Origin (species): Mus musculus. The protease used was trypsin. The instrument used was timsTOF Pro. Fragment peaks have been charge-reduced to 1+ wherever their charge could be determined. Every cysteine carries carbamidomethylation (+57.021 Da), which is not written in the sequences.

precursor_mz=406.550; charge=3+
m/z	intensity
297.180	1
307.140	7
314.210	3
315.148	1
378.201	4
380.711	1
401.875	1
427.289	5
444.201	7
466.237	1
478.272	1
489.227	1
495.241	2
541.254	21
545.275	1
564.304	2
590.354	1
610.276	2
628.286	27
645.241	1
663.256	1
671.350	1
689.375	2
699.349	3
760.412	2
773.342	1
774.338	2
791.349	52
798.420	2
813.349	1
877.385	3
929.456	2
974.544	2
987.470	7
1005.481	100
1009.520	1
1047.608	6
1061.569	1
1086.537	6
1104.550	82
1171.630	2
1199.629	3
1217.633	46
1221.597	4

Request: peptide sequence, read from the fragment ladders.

Precursor: m/z 406.550; charge: 3+; neutral mass: 1216.628 Da.

The y-ion series, read from the C-terminus, with a start of 19.018 (water plus a proton):
y2 307.140: +288.122 = a gap consistent with C(+57.02) + K
y3 444.201: +137.061 = H
y4 541.254: +97.053 = P
y5 628.286: +87.032 = S
y6 791.349: +163.063 = Y
y ion 1005.481: +214.132 = a gap consistent with L/I + T
y ion 1104.550: +99.069 = V
From the end of the y ladder to the whole peptide (MH+): 113.09 = L/I

b ions: N-terminus first, starting mass one proton (1.007):
b ion 427.289: +426.282 = a stretch that the mass alone does not identify
b ion 590.354: +163.065 = Y

From these steps alone: LV<214.132>YSPH<288.122>. L = Leu or Ile.

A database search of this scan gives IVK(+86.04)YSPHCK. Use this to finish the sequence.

214.132 Da is K(+86.04), whose residues add up to 214.132.
288.122 Da is C(+57.02)K, whose residues add up to 288.126.
The peptide's calculated mass is 1216.627 Da.

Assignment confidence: fairly high
Matched peaks:
  307.140 y2
  378.201 int(K(+86.04)Y)
  427.289 b3
  444.201 y3
  541.254 y4
  564.304 int(VK(+86.04)YS)
  590.354 b4
  610.276 y5-H2O
  628.286 y5
  773.342 y6-H2O
  791.349 y6
  987.470 y7-H2O
  1005.481 y7
  1086.537 y8-H2O
  1104.550 y8
  1217.633 precursor